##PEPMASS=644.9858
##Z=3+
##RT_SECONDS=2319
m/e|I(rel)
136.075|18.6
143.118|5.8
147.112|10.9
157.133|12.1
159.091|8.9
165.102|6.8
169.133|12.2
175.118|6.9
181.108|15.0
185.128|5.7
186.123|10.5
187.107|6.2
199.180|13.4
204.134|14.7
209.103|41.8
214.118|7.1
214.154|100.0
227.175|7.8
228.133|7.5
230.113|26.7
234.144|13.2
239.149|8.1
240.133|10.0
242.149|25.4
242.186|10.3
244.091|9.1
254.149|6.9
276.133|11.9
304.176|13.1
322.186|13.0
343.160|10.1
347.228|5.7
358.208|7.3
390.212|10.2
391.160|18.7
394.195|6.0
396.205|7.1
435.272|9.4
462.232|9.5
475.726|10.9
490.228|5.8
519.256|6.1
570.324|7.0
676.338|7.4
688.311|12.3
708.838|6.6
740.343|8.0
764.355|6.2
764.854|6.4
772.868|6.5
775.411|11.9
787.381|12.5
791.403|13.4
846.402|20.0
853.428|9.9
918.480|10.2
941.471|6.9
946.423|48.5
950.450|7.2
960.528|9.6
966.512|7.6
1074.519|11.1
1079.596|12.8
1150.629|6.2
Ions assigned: 147.112: y1; 159.091: immonium W; 186.123: y2-18; 187.107: y2-17; 204.134: y2; 214.154: a2; 242.149: b2; 343.160: int QDV; 390.212: y3; 391.160: int FQD; 490.228: int FQDV; 519.256: y4; 708.838: y12(2+); 764.355: y13-17(2+); 764.854: y13-17(2+) 13C; 772.868: y13(2+); 846.402: y14(2+); 946.423: y8; 1074.519: y9
Rank 1: (+57.02)-ALFQDVQKPSQDEWGK [leaning]
Measured neutral mass: 1931.936 Da

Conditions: The sample: genotype: wild type; material: liver. Cleaved with trypsin. Precursors were fragmented using HCD.